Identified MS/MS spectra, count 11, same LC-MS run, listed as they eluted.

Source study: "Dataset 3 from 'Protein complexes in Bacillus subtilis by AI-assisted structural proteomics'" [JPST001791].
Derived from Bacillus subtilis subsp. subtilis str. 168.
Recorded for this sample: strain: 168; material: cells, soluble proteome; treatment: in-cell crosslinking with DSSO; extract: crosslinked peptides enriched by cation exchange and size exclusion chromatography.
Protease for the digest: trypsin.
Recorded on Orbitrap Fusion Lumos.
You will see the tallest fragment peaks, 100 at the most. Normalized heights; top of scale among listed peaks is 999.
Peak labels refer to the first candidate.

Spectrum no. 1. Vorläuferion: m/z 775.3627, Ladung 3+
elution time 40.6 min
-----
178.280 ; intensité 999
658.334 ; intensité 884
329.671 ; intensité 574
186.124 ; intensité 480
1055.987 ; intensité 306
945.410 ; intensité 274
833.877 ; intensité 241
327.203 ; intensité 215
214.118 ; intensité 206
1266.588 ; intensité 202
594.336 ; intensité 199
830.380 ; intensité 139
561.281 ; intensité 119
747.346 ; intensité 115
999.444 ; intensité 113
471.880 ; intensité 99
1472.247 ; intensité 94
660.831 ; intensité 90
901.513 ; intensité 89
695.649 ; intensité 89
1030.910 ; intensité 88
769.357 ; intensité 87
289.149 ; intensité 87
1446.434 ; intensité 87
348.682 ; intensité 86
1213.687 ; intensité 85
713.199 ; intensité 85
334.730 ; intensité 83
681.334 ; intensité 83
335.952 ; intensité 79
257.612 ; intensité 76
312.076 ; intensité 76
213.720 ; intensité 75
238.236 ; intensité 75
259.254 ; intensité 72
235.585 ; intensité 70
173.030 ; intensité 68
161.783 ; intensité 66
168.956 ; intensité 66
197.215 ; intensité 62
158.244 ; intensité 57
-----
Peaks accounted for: 561.28 (y5) | 658.33 (y6) | 329.67 (y6++) | 830.38 (y8) | 945.41 (y9) | 999.44 (y19++) | 1055.99 (y20++) | 214.12 (b2) | 327.20 (b3) | 1266.59 (b12) | 833.88 (b16++) | 594.34 (y6-CH4SO) | 681.33 (b13-H2O++) | 186.12 (a2) | 769.36 (prec-H2O+++)
Leading candidate: NVLIEMHGNNGSIDGDPPAAM(ox)R
P(correct): 0.90
Alternative assignments: nothing close
Elemental formula: C95H154N30O34S2
Backbone bonds with an ion: 7 of 21

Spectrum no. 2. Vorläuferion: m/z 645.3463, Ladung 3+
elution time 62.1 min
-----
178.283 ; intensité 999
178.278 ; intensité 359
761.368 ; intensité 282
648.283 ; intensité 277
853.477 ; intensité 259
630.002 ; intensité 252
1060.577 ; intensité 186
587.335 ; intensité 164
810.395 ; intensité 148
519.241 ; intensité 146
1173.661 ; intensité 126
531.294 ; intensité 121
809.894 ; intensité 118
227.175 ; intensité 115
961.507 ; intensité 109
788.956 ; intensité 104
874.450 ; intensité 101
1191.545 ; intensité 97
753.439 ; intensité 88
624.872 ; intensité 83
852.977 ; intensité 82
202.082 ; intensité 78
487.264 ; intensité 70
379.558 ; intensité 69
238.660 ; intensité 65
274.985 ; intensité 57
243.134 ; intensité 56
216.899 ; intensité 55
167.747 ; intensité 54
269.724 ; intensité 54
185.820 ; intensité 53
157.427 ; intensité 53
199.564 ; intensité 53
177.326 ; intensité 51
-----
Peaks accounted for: 519.24 (y5) | 648.28 (y6) | 761.37 (y7) | 874.45 (y8) | 487.26 (y9++) | 961.51 (b9) | 1060.58 (b10) | 1173.66 (b11) | 587.34 (b11++)
Leading candidate: INAPHVSLEVLIEGEGEK
P(correct): 0.90
Alternative assignments: nothing close
Elemental formula: C85H140N22O29
Backbone bonds with an ion: 5 of 17

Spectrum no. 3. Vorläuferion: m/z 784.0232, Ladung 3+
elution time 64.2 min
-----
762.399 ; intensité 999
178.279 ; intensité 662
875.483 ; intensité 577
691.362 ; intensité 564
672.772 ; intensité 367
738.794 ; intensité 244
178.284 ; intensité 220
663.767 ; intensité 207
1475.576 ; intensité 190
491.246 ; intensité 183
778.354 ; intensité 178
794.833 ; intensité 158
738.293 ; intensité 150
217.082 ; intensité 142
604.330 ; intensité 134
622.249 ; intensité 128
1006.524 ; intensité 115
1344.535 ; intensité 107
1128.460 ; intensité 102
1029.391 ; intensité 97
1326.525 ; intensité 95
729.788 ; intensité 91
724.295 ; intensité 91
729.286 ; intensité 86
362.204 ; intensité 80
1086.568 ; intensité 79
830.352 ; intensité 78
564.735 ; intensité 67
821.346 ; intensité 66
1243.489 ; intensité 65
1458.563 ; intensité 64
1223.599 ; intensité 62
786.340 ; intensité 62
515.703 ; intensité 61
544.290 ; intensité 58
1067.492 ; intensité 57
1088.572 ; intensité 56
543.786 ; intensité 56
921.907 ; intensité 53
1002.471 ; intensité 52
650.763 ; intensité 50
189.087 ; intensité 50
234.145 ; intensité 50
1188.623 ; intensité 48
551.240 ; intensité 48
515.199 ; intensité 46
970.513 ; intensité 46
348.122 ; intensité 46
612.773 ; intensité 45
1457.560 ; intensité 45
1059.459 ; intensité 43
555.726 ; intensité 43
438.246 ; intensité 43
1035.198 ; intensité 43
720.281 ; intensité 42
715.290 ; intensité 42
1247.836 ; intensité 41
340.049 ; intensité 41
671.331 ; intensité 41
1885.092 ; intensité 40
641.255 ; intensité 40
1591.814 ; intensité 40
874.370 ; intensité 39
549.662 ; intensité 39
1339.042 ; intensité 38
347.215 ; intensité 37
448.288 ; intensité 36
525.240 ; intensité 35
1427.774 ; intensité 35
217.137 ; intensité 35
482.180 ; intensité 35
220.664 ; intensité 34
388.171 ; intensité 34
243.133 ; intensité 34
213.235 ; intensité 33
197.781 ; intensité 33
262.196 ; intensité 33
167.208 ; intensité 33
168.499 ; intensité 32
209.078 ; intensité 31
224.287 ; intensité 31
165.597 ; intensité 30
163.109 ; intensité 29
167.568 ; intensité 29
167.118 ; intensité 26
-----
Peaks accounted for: 234.15 (y2) | 362.20 (y3) | 491.25 (y4) | 604.33 (y5) | 691.36 (y6) | 762.40 (y7) | 875.48 (y8) | 438.25 (y8++) | 1006.52 (y9) | 1067.49 (y19++) | 217.08 (b2) | 348.12 (b3) | 1029.39 (b9) | 515.20 (b9++) | 1128.46 (b10) | 564.74 (b10++) | 1243.49 (b11) | 622.25 (b11++) | 1344.54 (b12) | 672.77 (b12++) | 1475.58 (b13) | 738.29 (b13++) | 794.83 (b14++) | 830.35 (b15++) | 555.73 (b10-H2O++) | 1326.53 (b12-H2O) | 663.77 (b12-H2O++) | 1457.56 (b13-H2O) | 1458.56 (b13-NH3) | 729.29 (b13-H2O++) | 821.35 (b15-H2O++) | 189.09 (a2) | 778.35 (prec-NH3+++) | 243.13 (int(LE)) | 729.79 (b13-H2O++ 13C) | 738.79 (b13++ 13C)
Leading candidate: SEMTAEHNEVDTMIASLEQSK
P(correct): 0.99
Alternative assignments: nothing close
Elemental formula: C95H156N26O39S2
Backbone bonds with an ion: 13 of 20

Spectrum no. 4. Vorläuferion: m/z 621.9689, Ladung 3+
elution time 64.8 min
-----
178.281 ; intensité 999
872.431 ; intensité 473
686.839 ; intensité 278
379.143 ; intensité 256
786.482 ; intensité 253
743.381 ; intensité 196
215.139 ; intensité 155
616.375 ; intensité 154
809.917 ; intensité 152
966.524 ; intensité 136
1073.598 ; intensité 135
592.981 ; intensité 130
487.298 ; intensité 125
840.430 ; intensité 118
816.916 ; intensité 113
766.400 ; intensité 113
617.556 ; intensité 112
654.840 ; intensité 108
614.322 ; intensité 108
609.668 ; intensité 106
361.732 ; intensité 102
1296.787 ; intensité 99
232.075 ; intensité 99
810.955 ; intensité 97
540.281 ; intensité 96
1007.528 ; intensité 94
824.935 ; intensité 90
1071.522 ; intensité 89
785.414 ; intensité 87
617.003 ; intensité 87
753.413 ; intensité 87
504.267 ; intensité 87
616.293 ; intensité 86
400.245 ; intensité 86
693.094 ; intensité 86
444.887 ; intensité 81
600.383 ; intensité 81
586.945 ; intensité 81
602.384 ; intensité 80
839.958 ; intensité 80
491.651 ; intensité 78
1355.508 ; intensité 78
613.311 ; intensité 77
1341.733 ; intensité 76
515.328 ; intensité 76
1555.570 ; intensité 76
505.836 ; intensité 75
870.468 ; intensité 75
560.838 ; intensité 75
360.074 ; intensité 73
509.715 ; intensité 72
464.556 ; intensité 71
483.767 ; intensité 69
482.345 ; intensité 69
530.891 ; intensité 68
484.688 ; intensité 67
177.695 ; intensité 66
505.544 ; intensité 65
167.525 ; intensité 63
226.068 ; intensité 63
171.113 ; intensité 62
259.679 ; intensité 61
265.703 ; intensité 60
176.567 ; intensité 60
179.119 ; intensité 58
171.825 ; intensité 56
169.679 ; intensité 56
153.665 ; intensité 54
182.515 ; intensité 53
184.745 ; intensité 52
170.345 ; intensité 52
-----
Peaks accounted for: 1071.52 (y8) | 686.84 (y11++) | 743.38 (y12++) | 816.92 (y13++) | 232.08 (b2) | 379.14 (b3) | 870.47 (y7-CH4SO) | 1007.53 (y8-CH4SO) | 654.84 (y11-CH4SO++) | 616.29 (prec-NH3+++)
Leading candidate: C[+71.0371]GFLGMLHM[+15.9949]EIIQER
P(correct): 0.85
Alternative assignments: nothing close

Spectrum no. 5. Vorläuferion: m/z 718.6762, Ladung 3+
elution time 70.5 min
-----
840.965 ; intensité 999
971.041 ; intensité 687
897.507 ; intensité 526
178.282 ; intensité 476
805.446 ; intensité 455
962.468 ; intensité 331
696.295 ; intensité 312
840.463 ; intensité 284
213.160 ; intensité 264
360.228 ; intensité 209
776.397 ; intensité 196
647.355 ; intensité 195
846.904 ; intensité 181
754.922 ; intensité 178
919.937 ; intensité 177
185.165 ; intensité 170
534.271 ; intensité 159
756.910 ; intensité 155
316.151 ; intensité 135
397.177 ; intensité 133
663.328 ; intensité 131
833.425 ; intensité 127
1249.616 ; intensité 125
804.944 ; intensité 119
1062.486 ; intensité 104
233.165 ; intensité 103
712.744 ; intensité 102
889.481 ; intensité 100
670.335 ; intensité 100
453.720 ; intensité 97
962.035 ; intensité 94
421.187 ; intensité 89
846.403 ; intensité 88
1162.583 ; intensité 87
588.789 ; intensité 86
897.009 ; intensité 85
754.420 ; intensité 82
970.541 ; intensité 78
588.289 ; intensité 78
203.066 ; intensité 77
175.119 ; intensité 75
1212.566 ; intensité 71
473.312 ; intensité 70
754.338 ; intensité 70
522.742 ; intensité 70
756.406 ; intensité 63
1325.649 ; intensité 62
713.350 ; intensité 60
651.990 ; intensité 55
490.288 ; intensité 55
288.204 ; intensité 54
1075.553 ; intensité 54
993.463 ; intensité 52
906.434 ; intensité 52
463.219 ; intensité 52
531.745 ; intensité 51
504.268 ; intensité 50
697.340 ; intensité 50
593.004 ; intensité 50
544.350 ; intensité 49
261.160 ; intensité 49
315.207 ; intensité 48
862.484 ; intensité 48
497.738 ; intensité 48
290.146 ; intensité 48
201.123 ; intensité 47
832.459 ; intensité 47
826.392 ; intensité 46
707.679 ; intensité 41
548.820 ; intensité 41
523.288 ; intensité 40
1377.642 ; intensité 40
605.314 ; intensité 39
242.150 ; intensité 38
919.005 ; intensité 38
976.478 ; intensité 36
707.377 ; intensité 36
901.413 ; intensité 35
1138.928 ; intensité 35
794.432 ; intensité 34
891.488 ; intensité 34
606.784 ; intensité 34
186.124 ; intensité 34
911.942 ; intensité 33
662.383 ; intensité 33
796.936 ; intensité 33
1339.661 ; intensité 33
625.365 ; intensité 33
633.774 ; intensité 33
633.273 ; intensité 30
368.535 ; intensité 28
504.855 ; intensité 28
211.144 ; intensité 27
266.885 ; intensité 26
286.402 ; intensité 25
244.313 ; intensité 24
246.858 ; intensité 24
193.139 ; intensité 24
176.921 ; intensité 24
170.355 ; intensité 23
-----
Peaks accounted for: 175.12 (y1) | 290.15 (y2) | 421.19 (y3) | 534.27 (y4) | 647.36 (y5) | 776.40 (y6) | 889.48 (y7) | 1377.64 (y11) | 846.40 (y14++) | 919.94 (y15++) | 976.48 (y16++) | 203.07 (b2) | 316.15 (b3) | 463.22 (b4) | 633.27 (b11++) | 754.34 (b13++) | 697.34 (prec-CH4SO+++) | 633.77 (b11++ 13C)
Leading candidate: SDIFGKEPDEM(ox)LELIMDR
P(correct): 0.90
Alternative assignments: nothing close
Elemental formula: C92H148N22O33S2
Backbone bonds with an ion: 11 of 17

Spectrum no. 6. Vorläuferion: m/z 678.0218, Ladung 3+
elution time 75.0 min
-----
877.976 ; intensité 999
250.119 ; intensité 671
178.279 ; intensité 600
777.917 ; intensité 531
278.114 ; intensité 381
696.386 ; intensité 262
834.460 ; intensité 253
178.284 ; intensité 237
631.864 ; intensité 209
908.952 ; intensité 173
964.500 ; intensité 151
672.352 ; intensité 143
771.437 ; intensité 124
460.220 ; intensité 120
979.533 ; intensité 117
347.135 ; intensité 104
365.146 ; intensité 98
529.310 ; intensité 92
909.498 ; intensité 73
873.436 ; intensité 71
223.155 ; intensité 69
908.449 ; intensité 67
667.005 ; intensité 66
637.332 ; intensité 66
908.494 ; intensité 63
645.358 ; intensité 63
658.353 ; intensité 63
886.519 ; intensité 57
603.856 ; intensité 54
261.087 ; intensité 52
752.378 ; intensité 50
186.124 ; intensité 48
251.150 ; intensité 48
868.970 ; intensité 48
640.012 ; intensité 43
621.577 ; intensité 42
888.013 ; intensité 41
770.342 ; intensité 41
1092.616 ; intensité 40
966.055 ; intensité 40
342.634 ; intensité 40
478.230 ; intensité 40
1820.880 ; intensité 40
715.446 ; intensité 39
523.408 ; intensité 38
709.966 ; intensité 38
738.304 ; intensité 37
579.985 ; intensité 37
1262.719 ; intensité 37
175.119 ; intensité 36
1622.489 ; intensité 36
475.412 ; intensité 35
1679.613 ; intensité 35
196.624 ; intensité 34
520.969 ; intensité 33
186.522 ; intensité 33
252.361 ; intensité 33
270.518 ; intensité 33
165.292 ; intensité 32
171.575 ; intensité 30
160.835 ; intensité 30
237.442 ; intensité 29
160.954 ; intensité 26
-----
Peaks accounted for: 175.12 (y1) | 529.31 (y5) | 658.35 (y6) | 771.44 (y7) | 908.49 (y8) | 979.53 (y9) | 1092.62 (y10) | 1262.72 (y12) | 631.86 (y12++) | 696.39 (y13++) | 777.92 (y14++) | 834.46 (y15++) | 877.98 (y16++) | 640.01 (y17+++) | 278.11 (b2) | 365.15 (b3) | 478.23 (b4) | 770.34 (b6) | 752.38 (b13++) | 868.97 (y16-H2O++) | 261.09 (b2-NH3) | 347.14 (b3-H2O) | 460.22 (b4-H2O) | 250.12 (a2) | 672.35 (prec-NH3+++) | 223.16 (int(HL-CO)) | 251.15 (int(HL))
Leading candidate: NYSLYEGLIAHLEPAVSR
P(correct): 0.99
Alternative assignments: nothing close
Elemental formula: C92H142N24O28
Backbone bonds with an ion: 13 of 17

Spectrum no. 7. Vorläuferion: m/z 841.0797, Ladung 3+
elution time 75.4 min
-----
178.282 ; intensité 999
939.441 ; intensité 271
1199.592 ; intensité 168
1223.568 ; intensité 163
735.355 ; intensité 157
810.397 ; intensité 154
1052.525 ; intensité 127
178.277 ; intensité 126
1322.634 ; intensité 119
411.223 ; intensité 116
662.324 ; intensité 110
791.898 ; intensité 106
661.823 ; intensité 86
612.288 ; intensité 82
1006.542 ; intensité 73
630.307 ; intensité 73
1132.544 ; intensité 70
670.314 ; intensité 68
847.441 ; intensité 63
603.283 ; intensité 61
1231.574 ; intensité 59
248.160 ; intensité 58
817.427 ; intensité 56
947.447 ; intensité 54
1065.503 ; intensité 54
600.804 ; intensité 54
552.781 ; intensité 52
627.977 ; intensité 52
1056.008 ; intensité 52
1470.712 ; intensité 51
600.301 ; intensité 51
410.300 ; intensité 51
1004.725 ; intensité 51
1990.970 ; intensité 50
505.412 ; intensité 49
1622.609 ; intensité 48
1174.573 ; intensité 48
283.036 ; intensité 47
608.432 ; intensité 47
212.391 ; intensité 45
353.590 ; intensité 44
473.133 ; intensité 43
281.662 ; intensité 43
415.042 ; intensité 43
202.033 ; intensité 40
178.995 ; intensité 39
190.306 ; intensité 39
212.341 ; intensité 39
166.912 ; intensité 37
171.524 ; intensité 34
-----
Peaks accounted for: 248.16 (y2) | 411.22 (y3) | 810.40 (y7) | 939.44 (y8) | 1052.53 (y9) | 1199.59 (y10) | 600.30 (y10++) | 1132.54 (y19++) | 1223.57 (b11) | 612.29 (b11++) | 1322.63 (b12) | 661.82 (b12++) | 735.36 (b13++) | 791.90 (b14++) | 1056.01 (b19++) | 603.28 (b11-H2O++) | 600.80 (y10++ 13C) | 662.32 (b12++ 13C)
Leading candidate: SGLPTDRFDSFVFIEDGQVYTK
P(correct): 0.90
Alternative assignments: nothing close
Elemental formula: C115H169N27O37
Backbone bonds with an ion: 8 of 21

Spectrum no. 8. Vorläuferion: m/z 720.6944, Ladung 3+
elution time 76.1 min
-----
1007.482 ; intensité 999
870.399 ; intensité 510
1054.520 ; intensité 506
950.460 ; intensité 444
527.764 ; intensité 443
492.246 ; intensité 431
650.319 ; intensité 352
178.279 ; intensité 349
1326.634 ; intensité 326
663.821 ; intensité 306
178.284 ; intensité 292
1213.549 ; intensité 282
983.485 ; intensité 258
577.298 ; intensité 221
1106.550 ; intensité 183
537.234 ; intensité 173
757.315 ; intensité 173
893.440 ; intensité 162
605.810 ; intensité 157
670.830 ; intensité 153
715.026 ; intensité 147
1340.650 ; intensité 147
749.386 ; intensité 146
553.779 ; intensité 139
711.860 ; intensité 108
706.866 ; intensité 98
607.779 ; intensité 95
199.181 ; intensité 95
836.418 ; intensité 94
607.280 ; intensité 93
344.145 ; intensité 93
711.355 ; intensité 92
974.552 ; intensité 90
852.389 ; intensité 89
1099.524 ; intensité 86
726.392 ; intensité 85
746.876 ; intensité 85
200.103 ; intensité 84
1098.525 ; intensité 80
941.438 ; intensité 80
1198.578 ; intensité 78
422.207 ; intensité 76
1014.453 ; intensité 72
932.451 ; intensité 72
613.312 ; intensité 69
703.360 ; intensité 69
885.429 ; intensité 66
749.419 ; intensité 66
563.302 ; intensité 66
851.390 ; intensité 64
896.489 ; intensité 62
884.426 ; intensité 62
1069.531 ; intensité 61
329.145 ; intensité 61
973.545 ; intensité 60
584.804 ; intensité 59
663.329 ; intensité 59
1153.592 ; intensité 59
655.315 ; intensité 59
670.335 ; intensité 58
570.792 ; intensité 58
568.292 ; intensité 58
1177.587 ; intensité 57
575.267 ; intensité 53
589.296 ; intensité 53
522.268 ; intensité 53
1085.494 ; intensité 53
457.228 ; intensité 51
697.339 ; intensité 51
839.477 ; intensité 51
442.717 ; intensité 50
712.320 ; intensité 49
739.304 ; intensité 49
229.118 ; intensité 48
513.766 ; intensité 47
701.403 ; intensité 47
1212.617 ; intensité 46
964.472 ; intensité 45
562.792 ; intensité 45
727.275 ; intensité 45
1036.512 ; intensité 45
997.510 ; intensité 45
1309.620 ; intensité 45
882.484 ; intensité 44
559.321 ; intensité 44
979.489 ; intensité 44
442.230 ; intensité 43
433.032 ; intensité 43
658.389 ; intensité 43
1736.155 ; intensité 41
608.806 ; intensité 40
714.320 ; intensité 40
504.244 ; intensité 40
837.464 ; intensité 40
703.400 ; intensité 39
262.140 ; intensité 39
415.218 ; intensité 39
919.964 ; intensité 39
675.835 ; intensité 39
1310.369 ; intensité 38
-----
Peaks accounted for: 422.21 (y3) | 537.23 (y4) | 650.32 (y5) | 749.39 (y6) | 836.42 (y7) | 893.44 (y8) | 950.46 (y9) | 1007.48 (y10) | 504.24 (y10++) | 1106.55 (y11) | 553.78 (y11++) | 1177.59 (y12) | 589.30 (y12++) | 757.32 (b6) | 870.40 (b7) | 983.49 (b8) | 492.25 (b8++) | 1054.52 (b9) | 527.76 (b9++) | 1153.59 (b10) | 577.30 (b10++) | 605.81 (b11++) | 932.45 (y9-H2O) | 739.30 (b6-H2O) | 852.39 (b7-H2O) | 1036.51 (b9-H2O) | 568.29 (b10-H2O++) | 697.34 (b14-H2O++) | 746.88 (b15-H2O++) | 229.12 (int(DI)) | 344.15 (int(DID)) | 415.22 (int(SVID))
Leading candidate: EHDIDFLLAVGGGSVIDC[+71.0371]TK
P(correct): 0.90
Alternative assignments: nothing close

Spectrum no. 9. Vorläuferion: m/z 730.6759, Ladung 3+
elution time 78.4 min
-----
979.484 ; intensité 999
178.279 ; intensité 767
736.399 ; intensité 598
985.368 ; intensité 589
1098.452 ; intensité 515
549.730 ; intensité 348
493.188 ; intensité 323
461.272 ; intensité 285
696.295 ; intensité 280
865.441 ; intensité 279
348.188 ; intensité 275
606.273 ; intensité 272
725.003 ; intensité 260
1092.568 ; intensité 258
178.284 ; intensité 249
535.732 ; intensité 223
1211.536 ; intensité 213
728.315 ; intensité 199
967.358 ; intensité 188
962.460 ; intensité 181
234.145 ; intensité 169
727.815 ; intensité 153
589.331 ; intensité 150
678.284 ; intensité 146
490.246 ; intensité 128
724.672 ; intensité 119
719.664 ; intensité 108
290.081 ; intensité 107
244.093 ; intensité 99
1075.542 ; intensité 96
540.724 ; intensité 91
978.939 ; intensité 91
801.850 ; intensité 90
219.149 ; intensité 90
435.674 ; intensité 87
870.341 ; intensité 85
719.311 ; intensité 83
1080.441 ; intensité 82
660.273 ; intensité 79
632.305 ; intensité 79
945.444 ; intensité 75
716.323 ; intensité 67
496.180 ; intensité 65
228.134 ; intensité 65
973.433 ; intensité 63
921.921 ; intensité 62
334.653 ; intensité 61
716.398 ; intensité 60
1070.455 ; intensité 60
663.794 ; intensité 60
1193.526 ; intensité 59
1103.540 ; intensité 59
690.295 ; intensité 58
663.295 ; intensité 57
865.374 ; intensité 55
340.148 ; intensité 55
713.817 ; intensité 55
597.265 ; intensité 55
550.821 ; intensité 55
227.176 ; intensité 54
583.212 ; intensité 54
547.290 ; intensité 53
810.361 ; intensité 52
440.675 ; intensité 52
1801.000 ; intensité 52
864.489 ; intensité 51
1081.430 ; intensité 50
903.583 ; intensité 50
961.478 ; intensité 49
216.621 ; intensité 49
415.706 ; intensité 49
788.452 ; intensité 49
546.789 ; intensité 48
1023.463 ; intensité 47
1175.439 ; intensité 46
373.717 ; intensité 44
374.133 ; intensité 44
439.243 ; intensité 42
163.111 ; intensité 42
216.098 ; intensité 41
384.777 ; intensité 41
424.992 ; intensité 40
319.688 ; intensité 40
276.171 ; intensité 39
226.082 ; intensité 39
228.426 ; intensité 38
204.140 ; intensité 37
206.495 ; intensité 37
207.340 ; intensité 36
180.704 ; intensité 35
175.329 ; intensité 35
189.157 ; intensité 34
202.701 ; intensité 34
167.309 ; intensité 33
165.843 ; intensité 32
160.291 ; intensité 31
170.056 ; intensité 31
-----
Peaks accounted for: 234.15 (y2) | 348.19 (y3) | 461.27 (y4) | 589.33 (y5) | 736.40 (y6) | 865.44 (y7) | 979.48 (y8) | 490.25 (y8++) | 1092.57 (y9) | 546.79 (y9++) | 962.46 (y16++) | 496.18 (b4) | 583.21 (b5) | 696.30 (b6) | 870.34 (b7) | 435.67 (b7++) | 985.37 (b8) | 493.19 (b8++) | 1098.45 (b9) | 549.73 (b9++) | 1211.54 (b10) | 606.27 (b10++) | 663.30 (b11++) | 727.82 (b12++) | 865.37 (b14++) | 921.92 (b15++) | 978.94 (b16++) | 961.48 (y8-H2O) | 1075.54 (y9-NH3) | 678.28 (b6-H2O) | 967.36 (b8-H2O) | 1080.44 (b9-H2O) | 1081.43 (b9-NH3) | 540.72 (b9-H2O++) | 1193.53 (b10-H2O) | 597.27 (b10-H2O++) | 1070.46 (a9) | 724.67 (prec-H2O+++) | 725.00 (prec-NH3+++) | 216.10 (int(NE-CO)) | 226.08 (int(NE-H2O)) | 227.18 (int(LL)) | 228.13 (int(LN)) | 244.09 (int(NE)) | 290.08 (int(C[+71.0371]D)) | 547.29 (y9++ 13C) | 663.79 (b11++ 13C) | 728.32 (b12++ 13C)
Leading candidate: EHNDSLC[+71.0371]DLLNEFQLNSK
P(correct): 0.90
Alternative assignments: nothing close

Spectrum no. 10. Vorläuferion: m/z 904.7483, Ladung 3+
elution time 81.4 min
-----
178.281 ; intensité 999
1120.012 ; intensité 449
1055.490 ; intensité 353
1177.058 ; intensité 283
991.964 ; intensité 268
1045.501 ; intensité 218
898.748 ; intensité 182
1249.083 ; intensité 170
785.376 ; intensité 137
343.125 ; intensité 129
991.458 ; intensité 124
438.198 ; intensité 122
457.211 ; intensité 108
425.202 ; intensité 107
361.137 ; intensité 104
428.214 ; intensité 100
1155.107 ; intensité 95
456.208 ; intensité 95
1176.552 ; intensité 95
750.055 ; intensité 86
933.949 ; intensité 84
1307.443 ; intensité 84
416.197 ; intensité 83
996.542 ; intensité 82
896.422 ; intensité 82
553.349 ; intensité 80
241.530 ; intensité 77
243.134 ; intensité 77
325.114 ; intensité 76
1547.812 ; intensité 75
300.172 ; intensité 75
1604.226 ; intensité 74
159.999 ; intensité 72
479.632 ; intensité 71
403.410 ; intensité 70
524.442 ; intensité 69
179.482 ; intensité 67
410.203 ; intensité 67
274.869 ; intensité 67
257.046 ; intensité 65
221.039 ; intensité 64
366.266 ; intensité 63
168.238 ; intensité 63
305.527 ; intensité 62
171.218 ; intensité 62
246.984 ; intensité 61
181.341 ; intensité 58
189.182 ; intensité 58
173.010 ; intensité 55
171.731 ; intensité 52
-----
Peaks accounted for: 425.20 (y3) | 933.95 (y15++) | 991.46 (y16++) | 1055.49 (y17++) | 1120.01 (y18++) | 1176.55 (y19++) | 361.14 (b4) | 343.13 (b4-H2O) | 456.21 (b5-H2O) | 898.75 (prec-H2O+++) | 991.96 (y16++ 13C)
Leading candidate: ESGSIEQDADIVAFLYRDDYYDK
P(correct): 0.90
Alternative assignments: nothing close
Elemental formula: C120H174N28O44
Backbone bonds with an ion: 6 of 22

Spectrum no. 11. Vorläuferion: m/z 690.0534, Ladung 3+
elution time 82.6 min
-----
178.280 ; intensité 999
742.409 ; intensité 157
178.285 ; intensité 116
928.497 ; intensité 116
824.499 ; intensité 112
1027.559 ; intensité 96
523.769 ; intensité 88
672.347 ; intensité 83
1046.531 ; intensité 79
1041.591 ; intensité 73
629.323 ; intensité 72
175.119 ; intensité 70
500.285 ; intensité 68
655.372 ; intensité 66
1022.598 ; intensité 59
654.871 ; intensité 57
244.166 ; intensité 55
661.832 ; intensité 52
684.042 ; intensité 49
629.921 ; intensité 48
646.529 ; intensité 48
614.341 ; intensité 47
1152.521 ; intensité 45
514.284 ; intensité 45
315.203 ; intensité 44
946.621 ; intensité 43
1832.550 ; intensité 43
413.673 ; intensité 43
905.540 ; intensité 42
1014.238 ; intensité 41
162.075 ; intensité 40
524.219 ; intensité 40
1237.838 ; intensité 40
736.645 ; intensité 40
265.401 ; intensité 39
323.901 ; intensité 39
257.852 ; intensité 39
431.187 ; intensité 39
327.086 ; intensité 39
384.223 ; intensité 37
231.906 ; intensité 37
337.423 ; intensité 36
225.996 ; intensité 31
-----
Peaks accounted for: 244.17 (y2) | 315.20 (y3) | 500.29 (y5) | 629.32 (y6) | 742.41 (y7) | 1041.59 (y10) | 928.50 (b8) | 1027.56 (b9) | 514.28 (b9++) | 614.34 (b11++) | 654.87 (b12-H2O++) | 655.37 (b12-H2O++ 13C)
Leading candidate: LREVMIEGVLSVLEGQAPK
P(correct): 0.90
Alternative assignments: nothing close
Elemental formula: C91H158N24O28S
Backbone bonds with an ion: 8 of 18